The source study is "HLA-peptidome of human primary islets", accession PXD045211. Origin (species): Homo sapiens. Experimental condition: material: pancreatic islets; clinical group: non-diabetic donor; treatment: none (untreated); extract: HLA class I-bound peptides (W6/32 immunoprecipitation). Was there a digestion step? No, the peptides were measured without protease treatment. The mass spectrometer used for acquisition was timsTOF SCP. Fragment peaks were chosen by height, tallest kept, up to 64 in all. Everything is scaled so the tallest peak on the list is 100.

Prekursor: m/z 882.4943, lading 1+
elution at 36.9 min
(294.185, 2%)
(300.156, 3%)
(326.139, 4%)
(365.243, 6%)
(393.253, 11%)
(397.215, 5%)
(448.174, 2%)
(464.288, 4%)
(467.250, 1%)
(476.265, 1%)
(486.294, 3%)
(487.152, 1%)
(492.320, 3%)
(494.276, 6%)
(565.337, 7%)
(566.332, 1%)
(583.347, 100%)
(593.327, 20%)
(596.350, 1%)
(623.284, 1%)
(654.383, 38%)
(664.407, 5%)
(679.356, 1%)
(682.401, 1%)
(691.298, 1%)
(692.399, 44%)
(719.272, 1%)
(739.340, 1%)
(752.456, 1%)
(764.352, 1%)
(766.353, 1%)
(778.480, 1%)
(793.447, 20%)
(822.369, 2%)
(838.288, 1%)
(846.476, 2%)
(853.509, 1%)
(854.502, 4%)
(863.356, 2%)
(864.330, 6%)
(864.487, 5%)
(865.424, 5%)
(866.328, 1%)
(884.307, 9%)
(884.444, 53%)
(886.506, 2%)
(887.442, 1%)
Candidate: VEAPPVVTA
Confidence: 99%
Molecular formula: C40H67N9O13
Calculated mass: 881.4858 Da
Matched intensity: 66%
Protein: Synaptojanin-2 (SYNJ2, O15056)
Location: 1272-1280
Neutral mass: 881.487 Da
Residues the ladder does not order: V1-E2, P5-V6
Identified fragments:
583.347  y6
692.399  b7
654.383  y7
593.327  b6
793.447  b8
393.253  internal PPVV
565.337  y6-H2O
664.407  a7
864.487  precursor-H2O
300.156  b3
486.294  y5
294.185  internal PPV
566.332  y6-H2O iso1